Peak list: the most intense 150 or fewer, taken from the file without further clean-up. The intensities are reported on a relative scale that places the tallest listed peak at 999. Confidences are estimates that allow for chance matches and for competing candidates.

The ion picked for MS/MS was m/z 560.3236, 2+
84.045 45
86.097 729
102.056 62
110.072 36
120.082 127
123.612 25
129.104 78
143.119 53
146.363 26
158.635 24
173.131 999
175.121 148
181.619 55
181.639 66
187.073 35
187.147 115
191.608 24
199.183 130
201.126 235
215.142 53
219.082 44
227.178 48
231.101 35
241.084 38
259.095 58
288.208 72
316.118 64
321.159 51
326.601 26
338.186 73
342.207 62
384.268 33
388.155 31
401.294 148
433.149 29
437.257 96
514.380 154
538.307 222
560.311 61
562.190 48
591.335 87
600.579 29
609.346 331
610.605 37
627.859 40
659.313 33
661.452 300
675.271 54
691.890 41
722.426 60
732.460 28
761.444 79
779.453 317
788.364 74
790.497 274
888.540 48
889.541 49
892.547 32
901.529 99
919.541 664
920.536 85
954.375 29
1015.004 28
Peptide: SIEEFLLLR, probability 99%
Mods: none | Formula: C52H86N12O15 | Backbone bonds with an ion: 7 of 8 | Observed mass: 1118.633 Da | Stretches of unproven order: S1-I2
Annotation: {"84.05": "Imm-E-H2O", "86.10": "Imm-L/I", "102.06": "Imm-E", "120.08": "Imm-F", "173.13": "a2", "175.12": "y1", "199.18": "int. LL-CO", "201.13": "b2", "227.18": "int. LL", "231.10": "int. EE-CO", "241.08": "int. EE-H2O", "259.10": "int. EE", "288.21": "y2", "384.27": "y3-NH3", "401.29": "y3", "514.38": "y4", "661.45": "y5", "790.50": "y6", "901.53": "y7-H2O", "919.54": "y7", "920.54": "y7 isotope"}

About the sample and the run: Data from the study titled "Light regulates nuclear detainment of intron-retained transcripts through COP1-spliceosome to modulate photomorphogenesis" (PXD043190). The material is from Arabidopsis thaliana. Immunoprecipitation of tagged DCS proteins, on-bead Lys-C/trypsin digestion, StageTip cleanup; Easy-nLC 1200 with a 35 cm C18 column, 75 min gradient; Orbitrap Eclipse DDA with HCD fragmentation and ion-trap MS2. Experimental condition: genotype: DCS3 overexpression (HA tag); treatment: immunoprecipitation bait DCS3 (HA tag). Protease for the digest: trypsin. Fragmentation was carried out by HCD.